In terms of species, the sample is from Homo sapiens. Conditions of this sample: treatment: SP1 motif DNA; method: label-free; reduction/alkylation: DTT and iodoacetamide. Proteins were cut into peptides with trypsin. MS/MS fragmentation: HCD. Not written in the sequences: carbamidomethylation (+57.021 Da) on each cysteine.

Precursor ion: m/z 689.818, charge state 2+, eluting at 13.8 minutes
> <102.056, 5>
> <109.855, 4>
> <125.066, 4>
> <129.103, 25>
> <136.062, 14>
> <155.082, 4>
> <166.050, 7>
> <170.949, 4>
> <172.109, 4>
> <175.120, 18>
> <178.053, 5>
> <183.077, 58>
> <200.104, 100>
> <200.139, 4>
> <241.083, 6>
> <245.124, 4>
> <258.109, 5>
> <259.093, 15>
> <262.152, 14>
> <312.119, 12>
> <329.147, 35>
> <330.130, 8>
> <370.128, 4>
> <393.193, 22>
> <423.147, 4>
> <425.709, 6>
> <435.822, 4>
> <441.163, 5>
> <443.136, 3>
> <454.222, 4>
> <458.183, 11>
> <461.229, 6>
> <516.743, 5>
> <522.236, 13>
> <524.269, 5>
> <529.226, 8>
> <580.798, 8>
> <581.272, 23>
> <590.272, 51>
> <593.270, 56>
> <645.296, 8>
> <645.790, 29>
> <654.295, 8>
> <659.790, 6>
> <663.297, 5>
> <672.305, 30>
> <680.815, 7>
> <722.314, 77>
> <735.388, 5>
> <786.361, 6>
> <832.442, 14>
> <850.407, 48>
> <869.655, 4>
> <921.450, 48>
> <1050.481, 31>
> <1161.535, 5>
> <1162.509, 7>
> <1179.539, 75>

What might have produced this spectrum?
AQEEAKEAEMSR (high)

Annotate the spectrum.
b2+ (200.104), y6+ (722.314), y10+ (1179.539), b2-NH3+ (183.077), y5+ (593.270), y10++ (590.272), y8+ (921.450), y7+ (850.407), b3+ (329.147), y9+ (1050.481), y11-NH3++ (645.790), y10-H2O++ (581.272), y3+ (393.193), y1+ (175.120), EE internal (259.093), y2+ (262.152), y4+ (522.236), b3-NH3+ (312.119), b4+ (458.183), EEA internal (330.130), y11++ (654.295), b5+ (529.226), y11-H2O++ (645.296), y10-NH3+ (1162.509), precursor-H2O++ (680.815), b7+ (786.361), EE-H2O internal (241.083), y8++ (461.229), y7++ (425.709), y10-H2O+ (1161.535), b4-NH3+ (441.163), y9-H2O++ (516.743), imm. E (102.056), QE internal (258.109), AK internal (200.139), a2+ (172.109), y2-NH3+ (245.124)

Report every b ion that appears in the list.
b2, b3, b4, b5 and b7.